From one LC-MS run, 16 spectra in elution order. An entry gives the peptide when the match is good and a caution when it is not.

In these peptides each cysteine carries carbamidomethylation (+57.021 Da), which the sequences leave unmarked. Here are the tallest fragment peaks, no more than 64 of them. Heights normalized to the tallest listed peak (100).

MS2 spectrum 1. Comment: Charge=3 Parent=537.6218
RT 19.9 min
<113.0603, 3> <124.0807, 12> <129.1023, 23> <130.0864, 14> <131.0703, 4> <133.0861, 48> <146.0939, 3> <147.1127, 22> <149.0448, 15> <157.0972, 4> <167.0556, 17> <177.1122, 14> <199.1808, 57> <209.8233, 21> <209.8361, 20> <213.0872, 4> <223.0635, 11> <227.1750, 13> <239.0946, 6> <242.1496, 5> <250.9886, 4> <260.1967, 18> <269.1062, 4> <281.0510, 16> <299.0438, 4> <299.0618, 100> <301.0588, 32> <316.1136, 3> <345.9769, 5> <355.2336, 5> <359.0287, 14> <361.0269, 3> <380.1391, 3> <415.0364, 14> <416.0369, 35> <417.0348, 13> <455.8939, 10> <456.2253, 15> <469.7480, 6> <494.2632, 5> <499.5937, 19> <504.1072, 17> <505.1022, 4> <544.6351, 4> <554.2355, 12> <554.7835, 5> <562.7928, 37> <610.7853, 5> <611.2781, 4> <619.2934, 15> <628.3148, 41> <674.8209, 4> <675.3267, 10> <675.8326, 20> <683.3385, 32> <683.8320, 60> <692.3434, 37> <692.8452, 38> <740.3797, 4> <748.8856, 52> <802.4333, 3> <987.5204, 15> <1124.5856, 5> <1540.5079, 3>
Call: unidentified

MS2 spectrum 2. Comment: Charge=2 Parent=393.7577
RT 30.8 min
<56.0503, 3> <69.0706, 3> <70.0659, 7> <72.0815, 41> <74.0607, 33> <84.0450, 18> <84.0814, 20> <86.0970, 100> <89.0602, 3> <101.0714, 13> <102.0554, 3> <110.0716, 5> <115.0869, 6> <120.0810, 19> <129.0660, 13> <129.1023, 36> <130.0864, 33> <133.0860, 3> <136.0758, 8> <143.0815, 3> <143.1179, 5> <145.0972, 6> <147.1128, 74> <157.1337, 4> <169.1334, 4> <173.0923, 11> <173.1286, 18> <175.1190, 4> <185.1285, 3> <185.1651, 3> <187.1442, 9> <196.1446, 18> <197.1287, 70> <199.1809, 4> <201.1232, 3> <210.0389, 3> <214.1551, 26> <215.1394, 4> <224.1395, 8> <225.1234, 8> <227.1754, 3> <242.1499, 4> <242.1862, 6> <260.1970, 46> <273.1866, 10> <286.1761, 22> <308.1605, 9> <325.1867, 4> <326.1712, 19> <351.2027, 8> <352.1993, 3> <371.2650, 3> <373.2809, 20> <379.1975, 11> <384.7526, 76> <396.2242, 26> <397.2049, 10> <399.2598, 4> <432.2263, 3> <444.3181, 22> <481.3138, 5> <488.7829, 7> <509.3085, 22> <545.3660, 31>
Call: QITAIIK
Est. probability: 0.90
Formula: C36H67N9O10
Mass error: -0.3 ppm
Intensity explained: 78%
Explained peaks:
- 74.0607: imm(T)
- 84.0450: imm(Q-NH3)
- 84.0814: imm(K-NH3)
- 86.0970: imm(L/I)
- 101.0714: a1
- 129.1023: y1-H2O
- 130.0864: y1-NH3
- 145.0972: int TA-CO
- 147.1128: y1
- 157.1337: int AI-CO
- 173.0923: int TA
- 185.1285: int AI
- 187.1442: int IT-CO
- 197.1287: int IT-H2O
- 199.1809: int II-CO
- 214.1551: a2
- 215.1394: int IT
- 224.1395: b2-H2O
- 225.1234: b2-NH3
- 227.1754: int II
- 242.1499: b2
- 242.1862: y2-H2O
- 260.1970: y2
- 273.1866: y5 2+
- 286.1761: int ITA
- 325.1867: b3-H2O
- 326.1712: b3-NH3
- 373.2809: y3
- 384.7526: precursor-H2O 2+
- 396.2242: b4-H2O
- 397.2049: b4-NH3
- 399.2598: int ITAI
- 444.3181: y4
- 509.3085: b5-H2O
- 545.3660: y5

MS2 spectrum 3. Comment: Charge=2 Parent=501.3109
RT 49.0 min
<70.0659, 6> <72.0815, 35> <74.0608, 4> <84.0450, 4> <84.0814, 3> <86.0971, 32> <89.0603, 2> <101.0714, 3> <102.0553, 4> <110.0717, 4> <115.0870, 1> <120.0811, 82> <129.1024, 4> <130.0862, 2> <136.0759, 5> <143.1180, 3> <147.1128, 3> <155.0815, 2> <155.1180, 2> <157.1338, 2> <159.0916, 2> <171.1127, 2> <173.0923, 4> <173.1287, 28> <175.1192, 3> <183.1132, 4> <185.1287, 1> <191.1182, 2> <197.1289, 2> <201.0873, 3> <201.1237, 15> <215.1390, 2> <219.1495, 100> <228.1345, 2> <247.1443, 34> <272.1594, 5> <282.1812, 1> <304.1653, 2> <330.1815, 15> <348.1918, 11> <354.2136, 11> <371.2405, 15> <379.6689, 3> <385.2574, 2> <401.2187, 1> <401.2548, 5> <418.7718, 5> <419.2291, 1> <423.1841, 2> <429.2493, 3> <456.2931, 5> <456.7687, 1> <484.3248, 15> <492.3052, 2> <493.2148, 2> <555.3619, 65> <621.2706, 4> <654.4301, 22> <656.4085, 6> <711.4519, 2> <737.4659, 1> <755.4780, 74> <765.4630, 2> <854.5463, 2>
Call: unidentified

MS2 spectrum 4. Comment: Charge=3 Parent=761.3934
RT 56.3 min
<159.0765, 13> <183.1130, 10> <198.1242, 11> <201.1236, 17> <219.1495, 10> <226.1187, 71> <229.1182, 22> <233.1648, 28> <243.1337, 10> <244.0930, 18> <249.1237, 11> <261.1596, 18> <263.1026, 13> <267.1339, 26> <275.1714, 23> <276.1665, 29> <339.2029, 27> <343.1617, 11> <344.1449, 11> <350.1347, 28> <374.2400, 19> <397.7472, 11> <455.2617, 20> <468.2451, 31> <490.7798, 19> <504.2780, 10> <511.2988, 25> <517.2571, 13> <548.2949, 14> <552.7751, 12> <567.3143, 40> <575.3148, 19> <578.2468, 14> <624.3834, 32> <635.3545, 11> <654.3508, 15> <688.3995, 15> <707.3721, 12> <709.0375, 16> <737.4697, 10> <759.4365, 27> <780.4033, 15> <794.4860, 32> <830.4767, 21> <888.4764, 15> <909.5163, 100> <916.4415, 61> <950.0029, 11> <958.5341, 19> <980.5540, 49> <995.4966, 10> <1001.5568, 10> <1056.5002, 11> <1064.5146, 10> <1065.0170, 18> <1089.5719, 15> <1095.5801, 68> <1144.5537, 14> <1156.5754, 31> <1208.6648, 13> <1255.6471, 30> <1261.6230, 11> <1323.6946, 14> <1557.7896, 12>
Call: ENHIAAAGSISAAMQAALALDTR
Est. probability: 0.90
Formula: C95H160N30O33S
Mass error: +4.3 ppm
Intensity explained: 15%
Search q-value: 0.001
Explained peaks:
- 244.0930: b2
- 276.1665: y2
- 504.2780: y4
- 517.2571: b11-H2O 2+
- 552.7751: b12-H2O 2+
- 575.3148: y5
- 688.3995: y6
- 759.4365: y7
- 830.4767: y8
- 958.5341: y9
- 995.4966: b21-NH3 2+
- 1089.5719: y10

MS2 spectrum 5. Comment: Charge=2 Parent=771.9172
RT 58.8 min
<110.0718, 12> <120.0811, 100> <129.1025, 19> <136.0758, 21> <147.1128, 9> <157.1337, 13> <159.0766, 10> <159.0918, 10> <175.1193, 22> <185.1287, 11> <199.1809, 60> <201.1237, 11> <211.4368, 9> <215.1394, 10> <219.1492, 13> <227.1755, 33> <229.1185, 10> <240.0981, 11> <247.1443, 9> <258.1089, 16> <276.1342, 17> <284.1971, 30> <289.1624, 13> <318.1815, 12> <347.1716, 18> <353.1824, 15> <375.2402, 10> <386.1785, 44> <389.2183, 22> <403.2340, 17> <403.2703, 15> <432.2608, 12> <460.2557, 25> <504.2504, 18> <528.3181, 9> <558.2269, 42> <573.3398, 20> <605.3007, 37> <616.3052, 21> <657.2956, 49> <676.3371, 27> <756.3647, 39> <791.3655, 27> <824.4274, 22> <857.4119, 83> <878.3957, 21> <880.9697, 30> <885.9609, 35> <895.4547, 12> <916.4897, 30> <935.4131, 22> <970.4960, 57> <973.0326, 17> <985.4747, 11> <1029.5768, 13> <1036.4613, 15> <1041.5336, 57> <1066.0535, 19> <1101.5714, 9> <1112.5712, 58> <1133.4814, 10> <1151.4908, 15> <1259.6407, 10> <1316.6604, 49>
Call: no peptide assigned

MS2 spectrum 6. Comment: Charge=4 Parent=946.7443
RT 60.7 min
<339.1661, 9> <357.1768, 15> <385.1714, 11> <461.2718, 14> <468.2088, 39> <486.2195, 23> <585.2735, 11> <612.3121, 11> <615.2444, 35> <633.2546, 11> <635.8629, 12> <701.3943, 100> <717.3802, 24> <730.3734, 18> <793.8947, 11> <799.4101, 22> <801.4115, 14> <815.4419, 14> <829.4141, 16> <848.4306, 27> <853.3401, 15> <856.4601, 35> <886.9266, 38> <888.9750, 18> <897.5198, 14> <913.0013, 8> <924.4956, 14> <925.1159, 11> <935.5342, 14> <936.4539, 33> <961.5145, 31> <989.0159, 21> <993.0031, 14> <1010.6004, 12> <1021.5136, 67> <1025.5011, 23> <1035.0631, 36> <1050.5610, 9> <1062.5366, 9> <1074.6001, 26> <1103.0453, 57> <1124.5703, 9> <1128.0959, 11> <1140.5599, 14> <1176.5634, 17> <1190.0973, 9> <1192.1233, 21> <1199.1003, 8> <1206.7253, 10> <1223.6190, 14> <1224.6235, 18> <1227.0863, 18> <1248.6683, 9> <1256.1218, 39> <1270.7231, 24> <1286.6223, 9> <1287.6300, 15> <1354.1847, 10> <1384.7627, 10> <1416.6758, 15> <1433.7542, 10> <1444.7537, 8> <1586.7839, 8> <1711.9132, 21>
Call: no confident match

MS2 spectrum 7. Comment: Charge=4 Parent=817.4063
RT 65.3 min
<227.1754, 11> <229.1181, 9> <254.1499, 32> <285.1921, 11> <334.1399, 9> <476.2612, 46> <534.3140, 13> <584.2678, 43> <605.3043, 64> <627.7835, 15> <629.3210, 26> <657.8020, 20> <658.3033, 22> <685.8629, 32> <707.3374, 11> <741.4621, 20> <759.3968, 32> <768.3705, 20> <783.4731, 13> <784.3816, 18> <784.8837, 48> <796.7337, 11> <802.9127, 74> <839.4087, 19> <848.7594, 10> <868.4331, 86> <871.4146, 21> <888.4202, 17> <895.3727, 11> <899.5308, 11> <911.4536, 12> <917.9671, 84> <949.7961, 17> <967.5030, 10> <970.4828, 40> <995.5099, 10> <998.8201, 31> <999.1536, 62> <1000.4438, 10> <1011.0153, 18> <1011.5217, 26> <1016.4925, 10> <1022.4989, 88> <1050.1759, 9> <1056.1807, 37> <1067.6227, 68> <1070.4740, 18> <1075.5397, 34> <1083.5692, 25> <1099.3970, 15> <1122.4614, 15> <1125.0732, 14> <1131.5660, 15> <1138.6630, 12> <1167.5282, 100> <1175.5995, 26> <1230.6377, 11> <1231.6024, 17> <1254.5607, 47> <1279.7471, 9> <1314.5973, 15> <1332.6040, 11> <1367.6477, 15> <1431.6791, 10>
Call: unidentified

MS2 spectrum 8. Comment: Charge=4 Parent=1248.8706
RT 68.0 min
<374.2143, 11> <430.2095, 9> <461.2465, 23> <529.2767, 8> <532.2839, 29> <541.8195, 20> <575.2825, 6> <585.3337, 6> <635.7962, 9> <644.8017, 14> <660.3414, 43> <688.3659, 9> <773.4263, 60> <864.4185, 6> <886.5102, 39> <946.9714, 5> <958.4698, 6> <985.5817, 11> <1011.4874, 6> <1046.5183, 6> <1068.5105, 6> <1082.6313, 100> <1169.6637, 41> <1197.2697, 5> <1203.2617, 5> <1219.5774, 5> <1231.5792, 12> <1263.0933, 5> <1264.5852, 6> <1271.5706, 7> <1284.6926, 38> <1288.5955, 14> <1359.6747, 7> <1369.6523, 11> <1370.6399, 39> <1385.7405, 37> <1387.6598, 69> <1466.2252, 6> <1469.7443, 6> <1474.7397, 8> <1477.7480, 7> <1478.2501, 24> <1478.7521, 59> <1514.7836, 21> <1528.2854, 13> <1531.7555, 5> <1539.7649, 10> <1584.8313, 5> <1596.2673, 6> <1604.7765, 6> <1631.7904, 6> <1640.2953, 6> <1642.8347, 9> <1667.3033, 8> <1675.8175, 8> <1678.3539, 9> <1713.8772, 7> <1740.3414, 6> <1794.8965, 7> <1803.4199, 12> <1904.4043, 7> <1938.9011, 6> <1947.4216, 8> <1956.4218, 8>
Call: no peptide assigned

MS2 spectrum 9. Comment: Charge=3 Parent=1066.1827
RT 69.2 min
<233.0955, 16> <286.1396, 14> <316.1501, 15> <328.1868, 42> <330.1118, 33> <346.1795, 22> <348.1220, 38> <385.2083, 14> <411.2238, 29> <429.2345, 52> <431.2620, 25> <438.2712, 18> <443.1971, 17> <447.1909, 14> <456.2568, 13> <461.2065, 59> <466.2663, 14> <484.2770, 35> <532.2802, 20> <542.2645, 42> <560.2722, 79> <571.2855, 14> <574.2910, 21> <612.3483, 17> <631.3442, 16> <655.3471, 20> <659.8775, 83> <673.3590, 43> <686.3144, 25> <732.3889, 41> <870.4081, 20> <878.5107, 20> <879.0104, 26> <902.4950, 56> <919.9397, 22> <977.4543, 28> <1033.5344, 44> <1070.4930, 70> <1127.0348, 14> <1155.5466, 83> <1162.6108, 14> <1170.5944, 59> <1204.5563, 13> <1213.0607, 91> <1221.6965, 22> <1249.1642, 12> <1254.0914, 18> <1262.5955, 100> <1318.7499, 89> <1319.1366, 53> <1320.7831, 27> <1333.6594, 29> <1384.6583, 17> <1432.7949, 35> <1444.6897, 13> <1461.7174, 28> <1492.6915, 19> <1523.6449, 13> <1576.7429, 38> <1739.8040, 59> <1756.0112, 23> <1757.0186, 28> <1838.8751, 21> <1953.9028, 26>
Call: unidentified
Some peaks fit a peptide that may have been co-isolated: LVDTMIVDGLWDVYNQYHMGITAENVAK [z=3] - b3 328.1868, b4 429.2345, y4 431.2620, b5 560.2722, y6 631.3442, b6 673.3590, y7 732.3889, y9 902.4950, y10 1033.5344, y11 1170.5944, y12 1333.6594, y13 1461.7174

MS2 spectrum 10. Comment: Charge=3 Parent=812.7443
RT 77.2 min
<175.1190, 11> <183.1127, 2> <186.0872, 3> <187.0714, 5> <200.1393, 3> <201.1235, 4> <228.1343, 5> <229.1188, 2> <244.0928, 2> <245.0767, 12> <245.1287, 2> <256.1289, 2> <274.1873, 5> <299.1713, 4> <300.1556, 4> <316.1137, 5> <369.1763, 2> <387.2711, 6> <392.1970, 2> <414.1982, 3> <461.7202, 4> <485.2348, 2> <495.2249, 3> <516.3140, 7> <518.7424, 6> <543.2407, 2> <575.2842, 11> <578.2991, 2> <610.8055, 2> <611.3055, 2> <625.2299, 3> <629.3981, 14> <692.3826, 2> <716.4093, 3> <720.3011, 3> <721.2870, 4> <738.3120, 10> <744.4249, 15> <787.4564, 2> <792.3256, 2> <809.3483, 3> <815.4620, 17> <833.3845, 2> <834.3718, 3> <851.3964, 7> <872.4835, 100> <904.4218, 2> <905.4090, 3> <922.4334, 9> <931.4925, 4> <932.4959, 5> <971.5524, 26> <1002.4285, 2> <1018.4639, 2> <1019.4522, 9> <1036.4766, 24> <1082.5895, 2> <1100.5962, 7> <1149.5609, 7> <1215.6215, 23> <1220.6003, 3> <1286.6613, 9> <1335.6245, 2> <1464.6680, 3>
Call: not identified
Some peaks fit a peptide that may have been co-isolated: ISFM[+15.9949]NELANLADEVGADIELVR [z=3] - y1 175.1190, b2 201.1235, y2 274.1873, y3 387.2711, b4 495.2249, y4 516.3140, y5 629.3981, b6 738.3120, y6 744.4249, y7 815.4620, b7 851.3964, y8 872.4835, b8 922.4334, y9 971.5524, b9 1036.4766, y10 1100.5962, b10 1149.5609, y11 1215.6215, b11 1220.6003, y12 1286.6613, b12 1335.6245, b13 1464.6680

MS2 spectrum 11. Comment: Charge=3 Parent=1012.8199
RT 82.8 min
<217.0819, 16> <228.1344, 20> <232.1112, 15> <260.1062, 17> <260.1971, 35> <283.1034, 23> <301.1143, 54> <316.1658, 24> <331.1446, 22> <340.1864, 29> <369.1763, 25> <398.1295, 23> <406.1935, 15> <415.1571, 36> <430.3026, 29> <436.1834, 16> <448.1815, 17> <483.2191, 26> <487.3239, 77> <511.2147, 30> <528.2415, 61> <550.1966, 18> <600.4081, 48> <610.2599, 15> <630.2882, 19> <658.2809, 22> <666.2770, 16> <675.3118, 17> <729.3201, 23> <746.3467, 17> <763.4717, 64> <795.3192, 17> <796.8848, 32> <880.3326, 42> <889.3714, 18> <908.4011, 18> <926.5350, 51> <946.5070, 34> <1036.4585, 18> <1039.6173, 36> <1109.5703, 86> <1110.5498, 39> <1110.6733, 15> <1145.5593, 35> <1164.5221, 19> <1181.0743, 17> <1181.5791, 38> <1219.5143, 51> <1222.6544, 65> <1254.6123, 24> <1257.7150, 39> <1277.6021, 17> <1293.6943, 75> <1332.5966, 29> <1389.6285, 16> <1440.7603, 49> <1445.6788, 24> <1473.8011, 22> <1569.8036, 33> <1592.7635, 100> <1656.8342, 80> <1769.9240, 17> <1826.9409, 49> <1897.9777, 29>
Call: CVAPYCEPLELLPAFLQQLEMESNGK
Est. probability: 0.50
Explained peaks:
- 232.1112: a2
- 260.1062: b2
- 331.1446: b3
- 880.3326: b7
- 1219.5143: b10
- 1332.5966: b11
- 1445.6788: b12

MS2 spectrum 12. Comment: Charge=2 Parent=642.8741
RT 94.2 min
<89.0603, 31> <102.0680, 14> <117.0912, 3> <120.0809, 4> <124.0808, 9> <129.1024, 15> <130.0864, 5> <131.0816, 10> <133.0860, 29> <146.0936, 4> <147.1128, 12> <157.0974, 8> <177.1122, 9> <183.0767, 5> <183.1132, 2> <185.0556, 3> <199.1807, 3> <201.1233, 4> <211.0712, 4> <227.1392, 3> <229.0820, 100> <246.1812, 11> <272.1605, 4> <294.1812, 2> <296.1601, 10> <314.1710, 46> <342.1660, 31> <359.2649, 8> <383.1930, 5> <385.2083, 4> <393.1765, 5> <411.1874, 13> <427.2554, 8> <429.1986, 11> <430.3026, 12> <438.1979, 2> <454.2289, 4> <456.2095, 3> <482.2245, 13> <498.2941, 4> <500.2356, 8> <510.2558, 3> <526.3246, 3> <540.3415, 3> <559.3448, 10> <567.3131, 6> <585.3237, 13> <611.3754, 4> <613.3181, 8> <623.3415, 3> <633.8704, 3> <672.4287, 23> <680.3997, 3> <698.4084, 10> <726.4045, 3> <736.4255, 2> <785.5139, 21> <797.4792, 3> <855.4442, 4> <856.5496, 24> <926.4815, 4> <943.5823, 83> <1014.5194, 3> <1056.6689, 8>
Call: not identified

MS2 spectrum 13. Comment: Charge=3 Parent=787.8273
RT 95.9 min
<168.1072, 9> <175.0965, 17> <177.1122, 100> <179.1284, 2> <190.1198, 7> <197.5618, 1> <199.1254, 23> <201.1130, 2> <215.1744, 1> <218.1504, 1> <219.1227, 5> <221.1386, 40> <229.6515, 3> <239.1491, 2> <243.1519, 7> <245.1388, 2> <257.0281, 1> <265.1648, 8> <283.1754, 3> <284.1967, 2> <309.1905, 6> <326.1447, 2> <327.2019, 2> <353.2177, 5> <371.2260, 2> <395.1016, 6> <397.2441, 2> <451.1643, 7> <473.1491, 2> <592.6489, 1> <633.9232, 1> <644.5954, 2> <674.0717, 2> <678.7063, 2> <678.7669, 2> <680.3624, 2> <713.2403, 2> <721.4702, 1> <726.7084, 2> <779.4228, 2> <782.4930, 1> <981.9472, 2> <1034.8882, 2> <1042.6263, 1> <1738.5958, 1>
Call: no peptide assigned

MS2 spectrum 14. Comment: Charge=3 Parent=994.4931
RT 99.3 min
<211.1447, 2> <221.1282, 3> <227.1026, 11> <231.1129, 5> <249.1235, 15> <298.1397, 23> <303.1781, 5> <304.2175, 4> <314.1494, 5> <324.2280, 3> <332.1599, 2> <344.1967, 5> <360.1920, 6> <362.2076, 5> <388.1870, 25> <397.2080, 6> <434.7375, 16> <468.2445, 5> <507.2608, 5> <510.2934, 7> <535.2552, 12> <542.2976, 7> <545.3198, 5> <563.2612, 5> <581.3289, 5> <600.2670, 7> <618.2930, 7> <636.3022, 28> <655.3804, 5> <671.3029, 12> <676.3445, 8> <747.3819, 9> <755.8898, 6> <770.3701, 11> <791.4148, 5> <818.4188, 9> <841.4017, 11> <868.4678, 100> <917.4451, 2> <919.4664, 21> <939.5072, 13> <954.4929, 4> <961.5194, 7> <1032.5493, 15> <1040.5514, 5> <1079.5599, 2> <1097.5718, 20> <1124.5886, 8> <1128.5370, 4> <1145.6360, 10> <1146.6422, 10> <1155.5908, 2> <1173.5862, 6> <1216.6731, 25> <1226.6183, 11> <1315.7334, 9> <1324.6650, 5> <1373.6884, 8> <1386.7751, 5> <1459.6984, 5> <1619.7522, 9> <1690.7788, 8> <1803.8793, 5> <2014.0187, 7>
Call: no confident match

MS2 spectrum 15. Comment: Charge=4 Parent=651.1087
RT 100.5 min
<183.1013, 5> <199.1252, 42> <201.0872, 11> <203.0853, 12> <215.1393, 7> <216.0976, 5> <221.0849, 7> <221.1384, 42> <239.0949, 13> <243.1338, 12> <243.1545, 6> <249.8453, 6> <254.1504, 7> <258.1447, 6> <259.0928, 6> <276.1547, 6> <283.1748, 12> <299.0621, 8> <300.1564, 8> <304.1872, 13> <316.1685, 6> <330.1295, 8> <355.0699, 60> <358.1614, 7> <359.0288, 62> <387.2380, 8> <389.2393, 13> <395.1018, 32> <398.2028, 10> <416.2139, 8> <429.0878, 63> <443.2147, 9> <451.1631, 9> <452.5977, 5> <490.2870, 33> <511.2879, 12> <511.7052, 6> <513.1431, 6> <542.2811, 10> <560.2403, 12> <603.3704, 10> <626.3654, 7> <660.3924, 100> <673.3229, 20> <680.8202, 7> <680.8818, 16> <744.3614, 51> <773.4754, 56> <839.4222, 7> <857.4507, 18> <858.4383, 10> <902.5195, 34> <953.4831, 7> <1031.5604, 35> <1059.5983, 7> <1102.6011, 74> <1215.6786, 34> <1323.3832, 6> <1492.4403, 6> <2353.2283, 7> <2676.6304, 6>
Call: unassigned

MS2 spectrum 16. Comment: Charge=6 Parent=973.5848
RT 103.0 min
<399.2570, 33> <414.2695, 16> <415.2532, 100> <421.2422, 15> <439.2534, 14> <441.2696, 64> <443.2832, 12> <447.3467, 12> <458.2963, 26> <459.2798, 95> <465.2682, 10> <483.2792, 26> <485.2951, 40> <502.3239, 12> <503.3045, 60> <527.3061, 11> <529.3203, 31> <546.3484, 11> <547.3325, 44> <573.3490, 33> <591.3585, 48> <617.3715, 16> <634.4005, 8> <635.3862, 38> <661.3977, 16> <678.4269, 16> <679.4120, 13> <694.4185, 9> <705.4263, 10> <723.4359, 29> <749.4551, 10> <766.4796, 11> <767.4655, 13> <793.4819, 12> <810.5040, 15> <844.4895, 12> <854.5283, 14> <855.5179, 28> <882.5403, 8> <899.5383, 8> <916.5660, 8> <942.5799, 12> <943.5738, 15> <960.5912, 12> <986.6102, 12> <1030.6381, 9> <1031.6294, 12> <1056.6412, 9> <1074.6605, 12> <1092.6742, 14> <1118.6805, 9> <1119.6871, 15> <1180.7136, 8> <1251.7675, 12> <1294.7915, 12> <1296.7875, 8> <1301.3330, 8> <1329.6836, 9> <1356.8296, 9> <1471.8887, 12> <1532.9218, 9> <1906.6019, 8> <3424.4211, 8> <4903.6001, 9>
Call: no confident match

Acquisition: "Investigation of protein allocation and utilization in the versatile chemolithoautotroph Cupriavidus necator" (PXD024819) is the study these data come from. Sample species: Cupriavidus necator H16. Proteolytic enzyme: trypsin. Acquisition details: instrument Q Exactive HF, fragmentation HCD.